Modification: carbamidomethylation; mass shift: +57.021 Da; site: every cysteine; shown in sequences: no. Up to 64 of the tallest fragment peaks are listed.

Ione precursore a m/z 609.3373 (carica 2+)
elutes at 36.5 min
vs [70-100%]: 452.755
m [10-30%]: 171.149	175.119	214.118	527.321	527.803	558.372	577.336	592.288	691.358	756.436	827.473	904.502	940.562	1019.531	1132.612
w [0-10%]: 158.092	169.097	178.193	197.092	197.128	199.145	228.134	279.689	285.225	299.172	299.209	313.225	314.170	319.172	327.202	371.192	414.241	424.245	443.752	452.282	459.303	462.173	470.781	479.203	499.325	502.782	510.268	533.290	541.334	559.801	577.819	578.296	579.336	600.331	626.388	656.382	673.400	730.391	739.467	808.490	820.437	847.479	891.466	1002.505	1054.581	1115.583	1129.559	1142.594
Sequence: [Dimethyl]-GLDGK[Dimethyl]VICGSR (0.90)
Modifications: dimethylation on the N-terminus and dimethylation on K5
Formula: C51H92N16O16S
Precursor mass error: +0.2 ppm
Share of listed intensity explained: 57%
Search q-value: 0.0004
Residues the ladder does not order: G9-S10
Marked peaks: 452.755: y8²⁺ | 1132.612: y10 | 904.502: y8 | 691.358: y6 | 175.119: y1 | 592.288: y5 | 171.149: a2 | 527.321: b5 | 1019.531: y9 | 600.331: prec-H2O²⁺ | 626.388: b6 | 479.203: y4 | 371.192: b4 | 499.325: a5 | 510.268: y9²⁺ | 424.245: y7²⁺ | 319.172: y3 | 1002.505: y9-NH3 | 1115.583: y10-NH3 | 314.170: b3 | 847.479: y7 | 462.173: y4-NH3 | 158.092: y1-NH3 | 739.467: b7 | 313.225: internal GK[Dimethyl]V | 443.752: y8-H2O²⁺ | 199.145: b2

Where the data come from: This one is from Mus musculus. Sample conditions: strain: C57BL/6; material: primary cortical neurons (embryonic, 7 days in vitro); medium: neurobasal medium with B27; extract: N-terminal peptide enrichment (TAILS); fraction: fraction 2. Digest: trypsin. Fragmentation: HCD; instrument: LTQ Orbitrap.